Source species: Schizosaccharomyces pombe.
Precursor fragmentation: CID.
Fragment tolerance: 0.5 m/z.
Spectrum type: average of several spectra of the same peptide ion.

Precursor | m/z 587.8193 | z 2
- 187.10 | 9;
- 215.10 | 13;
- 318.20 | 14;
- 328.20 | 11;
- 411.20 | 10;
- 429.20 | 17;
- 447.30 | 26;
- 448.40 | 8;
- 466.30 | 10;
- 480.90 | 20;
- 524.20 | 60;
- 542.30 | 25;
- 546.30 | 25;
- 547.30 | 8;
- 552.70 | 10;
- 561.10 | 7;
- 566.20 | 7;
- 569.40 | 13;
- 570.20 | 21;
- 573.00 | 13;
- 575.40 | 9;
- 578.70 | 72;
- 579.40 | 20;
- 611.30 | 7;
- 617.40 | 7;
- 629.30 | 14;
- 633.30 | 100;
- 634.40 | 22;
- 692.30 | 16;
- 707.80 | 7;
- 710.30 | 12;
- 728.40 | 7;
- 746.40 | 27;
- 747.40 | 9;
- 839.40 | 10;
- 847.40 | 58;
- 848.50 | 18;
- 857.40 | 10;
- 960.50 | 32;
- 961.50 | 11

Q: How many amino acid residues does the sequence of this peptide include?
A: The peptide is 11 residues long.

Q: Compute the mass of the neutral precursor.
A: Applying (m/z − 1.00728) × 2 yields 1173.624 Da.

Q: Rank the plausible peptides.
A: DVITISVENGK
Assignment confidence: almost certain, 99%
Lower-ranked matches: nothing close

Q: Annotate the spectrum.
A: 633.30 [y6]; 578.70 [precursor-H2O^2+]; 524.20 [b5-H2O]; 847.40 [y8]; 960.50 [y9]; 746.40 [y7]; 447.30 [y4]; 546.30 [y5]; 542.30 [b5]; 634.40 [y6 iso1]; 480.90 [y9^2+]; 848.50 [y8 iso1]; 429.20 [b4]; 318.20 [y3]; 629.30 [b6]; 215.10 [b2]; 710.30 [b7-H2O]; 961.50 [y9 iso1]; 328.20 [b3]; 839.40 [b8-H2O]; 411.20 [b4-H2O]; 857.40 [b8]; 187.10 [a2 or y2-NH3]; 747.40 [y7 iso1]; 547.30 [y5 iso1]; 448.40 [y4 iso1]; 611.30 [b6-H2O]

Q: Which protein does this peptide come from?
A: Probable gluconokinase (SPAC4G9.12, Q10242), residues 162 to 172.